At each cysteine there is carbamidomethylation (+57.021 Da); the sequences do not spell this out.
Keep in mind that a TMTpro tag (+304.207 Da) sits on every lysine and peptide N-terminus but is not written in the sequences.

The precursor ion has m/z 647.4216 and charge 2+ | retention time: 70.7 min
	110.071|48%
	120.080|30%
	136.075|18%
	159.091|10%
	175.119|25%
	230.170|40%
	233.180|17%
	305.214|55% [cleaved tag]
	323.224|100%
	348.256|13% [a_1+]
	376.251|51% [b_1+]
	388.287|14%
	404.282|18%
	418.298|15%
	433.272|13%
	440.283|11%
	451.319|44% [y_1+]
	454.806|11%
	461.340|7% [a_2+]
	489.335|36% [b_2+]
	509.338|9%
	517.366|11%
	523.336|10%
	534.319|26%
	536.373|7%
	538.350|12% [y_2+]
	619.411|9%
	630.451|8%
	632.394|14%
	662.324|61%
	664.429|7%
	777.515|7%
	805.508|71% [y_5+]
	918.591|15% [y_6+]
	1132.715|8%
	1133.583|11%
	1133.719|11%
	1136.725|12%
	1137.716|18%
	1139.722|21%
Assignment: ALPGLSK [strong, 95%]
Molecular formula: C47[13C]14H106N10[15N]4O15; Share of listed intensity explained: 33%; Source protein: Latent-transforming growth factor beta-binding protein 1 (LTBP1, Q14766); Protein's organism: Homo sapiens; Precursor neutral mass: 1292.829 Da; Order taken from the database: P3-L5

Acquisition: Species of origin: Homo sapiens. The proteins had been digested by trypsin. Spectra were recorded on Orbitrap Exploris 480 using HCD fragmentation.